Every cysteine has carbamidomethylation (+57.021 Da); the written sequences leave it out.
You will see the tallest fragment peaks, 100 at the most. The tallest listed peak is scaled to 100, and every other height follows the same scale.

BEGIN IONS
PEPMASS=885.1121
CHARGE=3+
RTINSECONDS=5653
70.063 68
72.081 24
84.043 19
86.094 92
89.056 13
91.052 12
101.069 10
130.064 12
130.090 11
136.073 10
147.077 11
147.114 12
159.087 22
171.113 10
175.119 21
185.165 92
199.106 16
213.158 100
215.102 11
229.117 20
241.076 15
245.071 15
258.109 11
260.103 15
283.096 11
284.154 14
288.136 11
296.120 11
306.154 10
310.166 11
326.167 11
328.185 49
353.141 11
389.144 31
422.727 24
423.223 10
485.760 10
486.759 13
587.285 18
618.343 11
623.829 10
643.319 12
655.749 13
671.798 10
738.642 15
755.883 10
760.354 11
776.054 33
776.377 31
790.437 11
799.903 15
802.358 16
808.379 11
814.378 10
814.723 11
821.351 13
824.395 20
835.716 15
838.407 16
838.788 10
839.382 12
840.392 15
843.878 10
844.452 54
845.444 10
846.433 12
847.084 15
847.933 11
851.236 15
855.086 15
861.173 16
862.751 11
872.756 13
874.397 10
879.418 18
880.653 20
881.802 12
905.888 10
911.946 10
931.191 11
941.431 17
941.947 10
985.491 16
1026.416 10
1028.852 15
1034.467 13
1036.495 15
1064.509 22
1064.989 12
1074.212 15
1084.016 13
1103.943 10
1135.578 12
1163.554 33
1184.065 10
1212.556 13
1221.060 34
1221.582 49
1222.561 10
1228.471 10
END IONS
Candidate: no reliable match
Observed mass: 2652.314 Da

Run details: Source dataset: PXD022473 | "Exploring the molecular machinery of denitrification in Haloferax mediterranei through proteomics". Taxonomy: Haloferax mediterranei ATCC 33500. Sample details: strain: R-4 (ATCC 33500); material: membrane fraction (detergent micelles); genotype: wild type; treatment: anaerobic with 50 mM nitrate (denitrifying); time: 6 days anaerobic incubation; medium: 20% salt water with 0.5% yeast extract; extract: Triton X-100 solubilised membrane proteins; method: reversed-phase peptide LC, positive ESI QTOF, Auto MS/MS. The proteins underwent trypsin digestion. Fragmentation type: CID.